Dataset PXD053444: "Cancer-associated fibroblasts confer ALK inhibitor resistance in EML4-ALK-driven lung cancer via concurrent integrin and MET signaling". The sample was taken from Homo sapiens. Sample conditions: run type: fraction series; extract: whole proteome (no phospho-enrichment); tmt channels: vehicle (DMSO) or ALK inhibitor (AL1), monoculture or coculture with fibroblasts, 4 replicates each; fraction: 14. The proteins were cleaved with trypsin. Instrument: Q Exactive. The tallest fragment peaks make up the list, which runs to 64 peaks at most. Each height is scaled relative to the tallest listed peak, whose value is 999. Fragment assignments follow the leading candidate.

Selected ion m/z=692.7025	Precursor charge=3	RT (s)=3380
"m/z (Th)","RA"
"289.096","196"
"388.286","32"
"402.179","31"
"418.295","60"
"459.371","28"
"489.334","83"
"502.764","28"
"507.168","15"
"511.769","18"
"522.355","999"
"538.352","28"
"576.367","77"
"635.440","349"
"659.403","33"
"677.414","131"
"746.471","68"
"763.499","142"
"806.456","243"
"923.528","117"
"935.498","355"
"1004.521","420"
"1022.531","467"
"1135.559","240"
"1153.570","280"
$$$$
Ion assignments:
- 522.355: y2+
- 635.440: y3+
- 763.499: y4+
- 923.528: y5+
- 418.295: b1+
- 489.334: b2+
- 576.367: b3+
- 677.414: b4+
- 806.456: b5+
- 935.498: b6+
- 1022.531: b7+
- 1153.570: b8+
- 746.471: y4-NH3+
- 659.403: b4-H2O+
- 1004.521: b7-H2O+
- 1135.559: b8-H2O+
- 289.096: internal C(+57.02)Q
- 402.179: internal C(+57.02)QL
- 507.168: internal SMC(+57.02)Q
Proposed sequence: (+304.21)-LASTEESMC(+57.02)QLAK(+304.21) - secure, 99%
PTMs: a TMTpro tag on the N-terminus, carbamidomethylation on C9 and a TMTpro tag on K13; Elemental formula: C75[13C]14H152N18[15N]4O29S2; Error: -1.5 ppm; Share of listed intensity explained: 97%; Bond coverage: 11 of 12; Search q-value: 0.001; Organism: Homo sapiens; Precursor neutral mass: 2075.086 Da; Residues the ladder does not order: A12-K13